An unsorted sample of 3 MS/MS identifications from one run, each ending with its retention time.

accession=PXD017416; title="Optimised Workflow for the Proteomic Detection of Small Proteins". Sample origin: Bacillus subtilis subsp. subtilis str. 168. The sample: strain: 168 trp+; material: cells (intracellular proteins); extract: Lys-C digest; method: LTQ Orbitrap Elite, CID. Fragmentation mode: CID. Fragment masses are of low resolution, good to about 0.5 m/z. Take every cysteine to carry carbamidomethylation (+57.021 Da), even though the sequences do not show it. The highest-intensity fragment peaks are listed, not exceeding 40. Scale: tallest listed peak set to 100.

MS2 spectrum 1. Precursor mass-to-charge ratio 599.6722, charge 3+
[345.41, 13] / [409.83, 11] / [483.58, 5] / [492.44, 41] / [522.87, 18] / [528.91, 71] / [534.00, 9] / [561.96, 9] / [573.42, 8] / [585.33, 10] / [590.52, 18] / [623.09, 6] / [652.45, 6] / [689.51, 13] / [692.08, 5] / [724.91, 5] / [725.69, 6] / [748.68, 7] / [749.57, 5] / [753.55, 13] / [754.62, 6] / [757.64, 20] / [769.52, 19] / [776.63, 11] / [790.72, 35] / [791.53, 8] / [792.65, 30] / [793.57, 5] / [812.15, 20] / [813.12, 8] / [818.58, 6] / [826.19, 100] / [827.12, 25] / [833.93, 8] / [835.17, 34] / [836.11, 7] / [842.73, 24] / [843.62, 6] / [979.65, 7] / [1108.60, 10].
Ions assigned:
y6(2+): 345.41
y7(2+) or y11-H2O(3+): 409.83
y9(2+): 522.87
y10(2+): 573.42
y11(2+): 623.09
b6: 652.45
y6: 689.51
y12-H2O(2+): 692.08
b13(2+): 724.91
y13-H2O(2+): 748.68
b7: 753.55
b7 isotope: 754.62
y13(2+): 757.64
b14(2+): 790.72
y7: 818.58
b15(2+): 826.19
y15(2+): 842.73
b9: 979.65
b10: 1108.60
Leading candidate: [Acetyl]-AGLIRVTPEELRAMAK (0.99)
RT (min): 43.4

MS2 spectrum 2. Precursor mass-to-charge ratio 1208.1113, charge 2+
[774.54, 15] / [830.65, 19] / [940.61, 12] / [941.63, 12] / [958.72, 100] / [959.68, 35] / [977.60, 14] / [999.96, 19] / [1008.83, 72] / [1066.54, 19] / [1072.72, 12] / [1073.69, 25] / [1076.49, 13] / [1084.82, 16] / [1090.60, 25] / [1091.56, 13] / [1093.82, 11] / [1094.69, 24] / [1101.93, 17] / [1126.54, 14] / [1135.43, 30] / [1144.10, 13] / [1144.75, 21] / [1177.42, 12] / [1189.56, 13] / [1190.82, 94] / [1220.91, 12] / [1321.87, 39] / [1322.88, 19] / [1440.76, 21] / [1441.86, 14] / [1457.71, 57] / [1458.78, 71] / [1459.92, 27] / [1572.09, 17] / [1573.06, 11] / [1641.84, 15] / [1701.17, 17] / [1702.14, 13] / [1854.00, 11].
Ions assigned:
y7: 774.54
b9-NH3 or y9-H2O: 940.61
y9: 958.72
y9 isotope: 959.68
y18(2+): 1008.83
a10: 1066.54
y10: 1073.69
b10-H2O: 1076.49
b20(2+): 1084.82
b10: 1094.69
y20(2+): 1101.93
b21(2+): 1135.43
y11: 1220.91
y12: 1321.87
y12 isotope: 1322.88
b13: 1457.71
y13: 1458.78
y13 isotope: 1459.92
y14: 1572.09
y14 isotope: 1573.06
b15: 1641.84
y15: 1701.17
y15 isotope: 1702.14
b17: 1854.00
Leading candidate: NVADAEDELHTFDALLVRSATK (0.99)
RT (min): 49.7

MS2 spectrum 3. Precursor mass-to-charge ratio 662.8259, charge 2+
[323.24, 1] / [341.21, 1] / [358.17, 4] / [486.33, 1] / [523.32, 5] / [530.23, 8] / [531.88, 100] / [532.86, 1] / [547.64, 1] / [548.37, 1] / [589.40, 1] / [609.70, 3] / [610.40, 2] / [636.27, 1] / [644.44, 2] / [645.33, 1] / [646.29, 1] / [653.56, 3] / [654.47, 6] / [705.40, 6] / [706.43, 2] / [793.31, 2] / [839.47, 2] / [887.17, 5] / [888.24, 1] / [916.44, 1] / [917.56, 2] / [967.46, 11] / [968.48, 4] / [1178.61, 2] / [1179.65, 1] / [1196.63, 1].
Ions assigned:
y4: 486.33
y8(2+): 531.88
b6: 839.47
b7: 967.46
b7 isotope: 968.48
b9: 1178.61
b9 isotope: 1179.65
Leading candidate: FDIRFCQPNK (0.99)
RT (min): 29.2